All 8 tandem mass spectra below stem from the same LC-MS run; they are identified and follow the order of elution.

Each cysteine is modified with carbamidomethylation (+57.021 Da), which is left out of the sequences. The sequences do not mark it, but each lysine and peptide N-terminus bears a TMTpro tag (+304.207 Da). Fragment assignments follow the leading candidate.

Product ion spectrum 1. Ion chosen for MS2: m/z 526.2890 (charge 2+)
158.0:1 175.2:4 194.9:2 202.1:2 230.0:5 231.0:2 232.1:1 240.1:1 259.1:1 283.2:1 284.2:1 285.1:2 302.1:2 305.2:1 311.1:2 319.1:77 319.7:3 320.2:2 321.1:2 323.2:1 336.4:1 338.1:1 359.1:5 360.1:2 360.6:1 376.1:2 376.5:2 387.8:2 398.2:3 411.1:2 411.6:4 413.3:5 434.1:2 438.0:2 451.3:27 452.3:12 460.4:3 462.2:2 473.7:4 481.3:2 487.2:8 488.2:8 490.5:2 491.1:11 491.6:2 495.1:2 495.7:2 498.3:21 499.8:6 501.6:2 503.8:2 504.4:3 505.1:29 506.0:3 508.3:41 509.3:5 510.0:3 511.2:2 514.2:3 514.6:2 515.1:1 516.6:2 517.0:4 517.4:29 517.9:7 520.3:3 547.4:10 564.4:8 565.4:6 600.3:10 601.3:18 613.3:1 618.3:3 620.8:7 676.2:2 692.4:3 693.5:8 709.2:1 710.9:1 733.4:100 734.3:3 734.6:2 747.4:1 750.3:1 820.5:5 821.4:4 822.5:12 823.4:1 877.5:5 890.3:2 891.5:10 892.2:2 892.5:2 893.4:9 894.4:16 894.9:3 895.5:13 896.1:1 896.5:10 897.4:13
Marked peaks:
175.2 y1 +R
319.1 y3 +SG
547.4 y5 +ID
376.1 b1 +A
505.1 b2 +E
618.3 b3 +I
733.4 b4 +D
820.5 b5 +S
877.5 b6 +G
487.2 b2-H2O
600.3 b3-H2O
517.4 prec-H2O++
506.0 b2 M+1
734.3 b4 M+1
Possible identities:
1. AEIDSGR (confidence 99%)

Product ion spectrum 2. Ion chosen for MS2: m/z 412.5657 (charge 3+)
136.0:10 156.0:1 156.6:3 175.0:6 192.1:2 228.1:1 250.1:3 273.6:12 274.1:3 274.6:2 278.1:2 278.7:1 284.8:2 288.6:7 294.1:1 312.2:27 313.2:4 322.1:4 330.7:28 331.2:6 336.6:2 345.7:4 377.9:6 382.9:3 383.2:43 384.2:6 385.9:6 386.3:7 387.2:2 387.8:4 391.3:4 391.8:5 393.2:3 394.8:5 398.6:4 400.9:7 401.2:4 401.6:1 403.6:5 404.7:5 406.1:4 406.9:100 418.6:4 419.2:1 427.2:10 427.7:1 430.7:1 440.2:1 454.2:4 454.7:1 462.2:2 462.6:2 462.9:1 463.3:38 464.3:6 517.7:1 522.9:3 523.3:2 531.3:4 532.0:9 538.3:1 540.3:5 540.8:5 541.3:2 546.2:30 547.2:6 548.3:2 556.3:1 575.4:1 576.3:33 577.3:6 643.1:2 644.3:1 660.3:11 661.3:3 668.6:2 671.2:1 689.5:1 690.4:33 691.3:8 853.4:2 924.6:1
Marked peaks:
175.0 y1 +R
312.2 y2 +H
156.6 y2++
383.2 y3 +A
546.2 y4 +Y
273.6 y4++
660.3 y5 +N
330.7 y5++
463.3 b2 +TG
576.3 b3 +L
690.4 b4 +N
345.7 b4++
427.2 b5++ +Y
531.3 b7++ +AH
406.9 prec-H2O+++
136.0 imm(Y)
384.2 y3 M+1
464.3 b2 M+1
547.2 y4 M+1
577.3 b3 M+1
661.3 y5 M+1
691.3 b4 M+1
Possible identities:
1. TGLNYAHR (confidence 99%)

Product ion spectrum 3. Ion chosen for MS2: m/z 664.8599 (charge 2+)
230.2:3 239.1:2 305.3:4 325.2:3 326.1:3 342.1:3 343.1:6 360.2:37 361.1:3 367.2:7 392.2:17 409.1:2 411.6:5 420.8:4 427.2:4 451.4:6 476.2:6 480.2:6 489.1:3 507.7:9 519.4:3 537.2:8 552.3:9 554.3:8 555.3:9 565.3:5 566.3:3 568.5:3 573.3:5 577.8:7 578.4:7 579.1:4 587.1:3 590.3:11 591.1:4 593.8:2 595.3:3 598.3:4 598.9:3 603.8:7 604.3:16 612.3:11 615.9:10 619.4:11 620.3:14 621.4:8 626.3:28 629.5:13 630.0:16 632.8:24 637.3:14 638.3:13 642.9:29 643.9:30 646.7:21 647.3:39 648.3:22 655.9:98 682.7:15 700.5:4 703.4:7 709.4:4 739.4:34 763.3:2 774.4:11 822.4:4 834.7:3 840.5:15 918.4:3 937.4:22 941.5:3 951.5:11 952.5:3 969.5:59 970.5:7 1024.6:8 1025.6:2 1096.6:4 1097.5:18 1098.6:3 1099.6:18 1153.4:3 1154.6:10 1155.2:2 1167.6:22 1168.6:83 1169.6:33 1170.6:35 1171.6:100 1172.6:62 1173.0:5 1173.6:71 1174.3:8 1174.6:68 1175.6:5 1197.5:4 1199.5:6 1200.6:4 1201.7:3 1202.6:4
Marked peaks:
360.2 y3 +QGR
590.3 y5 +TE
703.4 y6 +I
774.4 y7 +A
937.4 y8 +Y
392.2 b1 +S
555.3 b2 +Y
626.3 b3 +A
739.4 b4 +I
840.5 b5 +T
969.5 b6 +E
1097.5 b7 +Q
1154.6 b8 +G
573.3 y5-NH3
537.2 b2-H2O
822.4 b5-H2O
951.5 b6-H2O
598.3 a3
941.5 a6
655.9 prec-H2O++
361.1 y3 M+1
952.5 b6-H2O M+1
970.5 b6 M+1
1098.6 b7 M+1
Possible identities:
1. SYAITEQGR (confidence 99%)

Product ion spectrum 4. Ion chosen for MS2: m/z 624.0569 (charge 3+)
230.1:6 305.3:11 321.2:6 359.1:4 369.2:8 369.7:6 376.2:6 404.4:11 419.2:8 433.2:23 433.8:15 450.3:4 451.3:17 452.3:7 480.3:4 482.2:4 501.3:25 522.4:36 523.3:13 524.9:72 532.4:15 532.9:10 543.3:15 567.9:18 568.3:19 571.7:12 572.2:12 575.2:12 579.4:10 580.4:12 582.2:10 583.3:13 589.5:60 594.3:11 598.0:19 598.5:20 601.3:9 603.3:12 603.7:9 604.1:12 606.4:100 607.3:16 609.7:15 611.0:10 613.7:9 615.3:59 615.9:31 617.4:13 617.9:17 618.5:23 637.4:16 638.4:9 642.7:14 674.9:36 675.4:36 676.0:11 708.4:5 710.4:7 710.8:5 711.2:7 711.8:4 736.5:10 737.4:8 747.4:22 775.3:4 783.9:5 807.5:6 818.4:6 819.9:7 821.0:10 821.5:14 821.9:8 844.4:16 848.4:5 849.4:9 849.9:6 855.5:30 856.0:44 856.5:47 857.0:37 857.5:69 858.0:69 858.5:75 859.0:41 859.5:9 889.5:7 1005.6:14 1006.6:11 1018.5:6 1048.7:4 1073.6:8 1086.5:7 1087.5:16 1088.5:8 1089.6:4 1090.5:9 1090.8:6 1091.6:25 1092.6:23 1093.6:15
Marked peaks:
451.3 y1 +K
522.4 y2 +A
637.4 y3 +D
736.5 y4 +V
807.5 y5 +A
404.4 y5++
1005.6 y7 +PT
532.4 b4++
617.4 b6++ +AV
674.9 b7++ +D
710.4 b8++ +A
433.2 y1-H2O or b2++
452.3 y1 M+1
523.3 y2 M+1
638.4 y3 M+1
1006.6 y7 M+1
Possible identities:
1. KQPTAVDAK (confidence 90%)

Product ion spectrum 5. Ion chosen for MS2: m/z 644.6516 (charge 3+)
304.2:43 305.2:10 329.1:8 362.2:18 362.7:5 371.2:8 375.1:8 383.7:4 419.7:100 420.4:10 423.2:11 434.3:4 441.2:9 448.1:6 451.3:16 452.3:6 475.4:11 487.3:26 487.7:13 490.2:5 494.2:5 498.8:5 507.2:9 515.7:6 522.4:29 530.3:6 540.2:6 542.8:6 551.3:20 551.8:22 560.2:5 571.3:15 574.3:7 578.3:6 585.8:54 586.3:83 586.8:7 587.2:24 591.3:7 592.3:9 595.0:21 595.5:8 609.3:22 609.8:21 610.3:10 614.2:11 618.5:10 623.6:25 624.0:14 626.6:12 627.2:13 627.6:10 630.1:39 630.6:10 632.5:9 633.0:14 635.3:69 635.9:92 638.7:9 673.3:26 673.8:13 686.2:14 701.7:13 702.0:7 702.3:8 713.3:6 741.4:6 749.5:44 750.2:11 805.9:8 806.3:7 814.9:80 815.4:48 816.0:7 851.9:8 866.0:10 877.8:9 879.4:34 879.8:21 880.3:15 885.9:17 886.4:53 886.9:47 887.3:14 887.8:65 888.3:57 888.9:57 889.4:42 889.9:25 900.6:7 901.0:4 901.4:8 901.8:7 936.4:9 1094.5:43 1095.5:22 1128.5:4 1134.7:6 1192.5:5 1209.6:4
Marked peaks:
304.2 y2 +ER
530.3 y4 +PE
686.2 y6 +VG
936.4 y8 +SY
1094.5 y10 +GT
1209.6 y11 +D
362.2 b3++ +FRD
419.7 b4++ +D
498.8 b6++ +GT
624.0 b8++ +SY
673.3 b9++ +V
702.3 b10++ +G
814.9 b12++ +PE
879.4 b13++ +E
591.3 b2-NH3
638.7 prec-H2O+++
1095.5 y10 M+1
Possible identities:
1. FRDDGTSYVGPEER (confidence 99%)

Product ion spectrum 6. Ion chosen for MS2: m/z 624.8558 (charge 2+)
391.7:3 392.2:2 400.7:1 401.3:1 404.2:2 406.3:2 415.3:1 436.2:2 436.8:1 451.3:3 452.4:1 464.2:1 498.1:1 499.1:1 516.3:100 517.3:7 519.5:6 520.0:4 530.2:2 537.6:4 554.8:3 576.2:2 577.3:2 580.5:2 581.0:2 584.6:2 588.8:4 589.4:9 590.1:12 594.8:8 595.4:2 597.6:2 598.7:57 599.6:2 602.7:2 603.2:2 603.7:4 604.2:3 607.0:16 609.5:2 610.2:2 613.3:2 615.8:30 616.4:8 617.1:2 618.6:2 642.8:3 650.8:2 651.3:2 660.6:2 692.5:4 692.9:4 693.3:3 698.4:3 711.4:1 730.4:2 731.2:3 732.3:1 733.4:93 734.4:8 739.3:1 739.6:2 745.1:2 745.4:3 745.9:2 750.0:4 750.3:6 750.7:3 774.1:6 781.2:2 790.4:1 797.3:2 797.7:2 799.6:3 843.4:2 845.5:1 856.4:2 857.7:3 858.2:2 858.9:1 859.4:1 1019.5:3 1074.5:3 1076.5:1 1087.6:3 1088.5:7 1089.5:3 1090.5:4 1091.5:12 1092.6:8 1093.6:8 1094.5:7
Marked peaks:
516.3 y4
730.4 y6 +VD
406.3 b1 +T
519.5 b2 +L
733.4 b4 +VD
1074.5 b7 +HGF
613.3 y5-H2O
615.8 prec-H2O++
517.3 y4 M+1
734.4 b4 M+1
Possible identities:
1. TLVDHGFR (confidence 95%)

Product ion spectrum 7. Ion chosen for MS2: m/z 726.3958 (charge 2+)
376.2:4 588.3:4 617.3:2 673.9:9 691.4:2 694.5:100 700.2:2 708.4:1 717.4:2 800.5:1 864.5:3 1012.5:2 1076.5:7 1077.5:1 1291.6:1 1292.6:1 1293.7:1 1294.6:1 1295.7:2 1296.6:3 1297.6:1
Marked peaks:
864.5 y7
1076.5 y9 +PD
376.2 b1 +A
588.3 b3 +PD
1077.5 y9 M+1
Possible identities:
1. APDM[+15.9949]TSLIQR (confidence 90%)

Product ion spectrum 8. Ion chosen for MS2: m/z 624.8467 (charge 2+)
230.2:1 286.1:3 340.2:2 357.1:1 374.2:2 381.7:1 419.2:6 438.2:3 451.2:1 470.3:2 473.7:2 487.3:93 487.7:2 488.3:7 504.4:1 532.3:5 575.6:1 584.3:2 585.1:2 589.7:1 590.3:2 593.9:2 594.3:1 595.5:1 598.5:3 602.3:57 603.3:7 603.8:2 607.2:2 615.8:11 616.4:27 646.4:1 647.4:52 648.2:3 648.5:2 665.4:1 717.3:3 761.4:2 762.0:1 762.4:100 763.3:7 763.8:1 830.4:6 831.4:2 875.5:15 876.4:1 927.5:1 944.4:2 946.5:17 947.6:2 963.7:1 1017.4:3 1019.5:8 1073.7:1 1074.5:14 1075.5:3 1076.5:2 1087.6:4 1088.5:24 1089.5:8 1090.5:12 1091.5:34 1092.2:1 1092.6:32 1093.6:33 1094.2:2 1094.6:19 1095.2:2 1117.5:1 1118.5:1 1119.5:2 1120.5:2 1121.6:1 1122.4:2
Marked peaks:
374.2 y3 +AQR
487.3 y4 +L
602.3 y5 +D
717.3 y6 +D
830.4 y7 +L
419.2 b1 +N
532.3 b2 +L
647.4 b3 +D
762.4 b4 +D
875.5 b5 +L
946.5 b6 +A
1074.5 b7 +Q
286.1 y2-NH3
470.3 y4-NH3
615.8 prec-H2O++
603.3 y5 M+1
763.3 b4 M+1
831.4 y7 M+1
876.4 b5 M+1
947.6 b6 M+1
1075.5 b7 M+1
Possible identities:
1. NLDDLAQR (confidence 99%)

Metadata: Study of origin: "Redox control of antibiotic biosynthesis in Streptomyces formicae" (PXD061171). Derived from Streptomyces formicae. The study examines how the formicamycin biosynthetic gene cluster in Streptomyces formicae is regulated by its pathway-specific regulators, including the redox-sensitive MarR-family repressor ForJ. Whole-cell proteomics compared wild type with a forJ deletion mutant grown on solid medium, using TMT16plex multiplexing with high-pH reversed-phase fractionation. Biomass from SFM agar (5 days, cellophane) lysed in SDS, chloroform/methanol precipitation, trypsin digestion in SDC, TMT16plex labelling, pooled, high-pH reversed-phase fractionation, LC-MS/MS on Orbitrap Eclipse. Proteins were subjected to digestion with trypsin. Acquired on Orbitrap Eclipse with CID. Expect fragment mass errors of up to 0.5 m/z.